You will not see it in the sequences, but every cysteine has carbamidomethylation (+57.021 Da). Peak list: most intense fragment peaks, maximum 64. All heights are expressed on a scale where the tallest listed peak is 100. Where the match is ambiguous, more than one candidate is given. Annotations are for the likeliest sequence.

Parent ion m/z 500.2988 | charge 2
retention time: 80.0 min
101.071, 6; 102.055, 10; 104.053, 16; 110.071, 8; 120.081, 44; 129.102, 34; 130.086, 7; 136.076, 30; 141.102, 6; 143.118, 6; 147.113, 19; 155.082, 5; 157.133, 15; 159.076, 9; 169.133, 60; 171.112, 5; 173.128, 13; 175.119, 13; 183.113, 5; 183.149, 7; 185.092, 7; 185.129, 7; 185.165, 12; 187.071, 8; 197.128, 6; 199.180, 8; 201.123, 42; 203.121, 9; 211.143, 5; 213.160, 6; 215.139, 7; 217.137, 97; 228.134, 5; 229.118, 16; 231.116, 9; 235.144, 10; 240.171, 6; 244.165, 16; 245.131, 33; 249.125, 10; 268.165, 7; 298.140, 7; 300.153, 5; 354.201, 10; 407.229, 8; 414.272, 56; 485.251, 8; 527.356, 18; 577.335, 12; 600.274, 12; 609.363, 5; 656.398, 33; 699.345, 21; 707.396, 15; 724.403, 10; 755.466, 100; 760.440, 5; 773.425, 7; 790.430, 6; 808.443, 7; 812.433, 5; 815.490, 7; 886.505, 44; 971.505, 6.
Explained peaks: y1 +K = 147.113 | y4 +PGI = 414.272 | y5 +L = 527.356 | y6 +E = 656.398 | y7 +V = 755.466 | y8 +M = 886.505 | b2 +IM = 245.131 | y1-H2O = 129.102 | y1-NH3 = 130.086 | a2 = 217.137 | int. GI-CO = 143.118 | int. PG = 155.082 | int. GI = 171.112 | int. LP-CO = 183.149 | int. VE-CO = 201.123 | int. MV-CO = 203.121 | int. LP = 211.143 | int. VE = 229.118 | int. MV = 231.116 | int. LPG = 268.165 | immonium E = 102.055 | immonium M = 104.053
Match: IMVELPGIK
ID confidence: very strong, 99%
Runners-up: -
Modified residues: none
Formula: C46H82N10O12S
Monoisotopic mass: 998.5834 Da
Precursor mass error: -0.4 ppm
Backbone bonds with an ion: 6 of 8
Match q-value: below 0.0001
Stretches of unproven order: P6-I8

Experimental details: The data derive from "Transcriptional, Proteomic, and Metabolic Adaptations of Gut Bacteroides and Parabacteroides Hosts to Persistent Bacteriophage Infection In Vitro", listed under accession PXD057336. Proteolysis: trypsin. MS2 spectra: HCD, acquired on Orbitrap Exploris 480.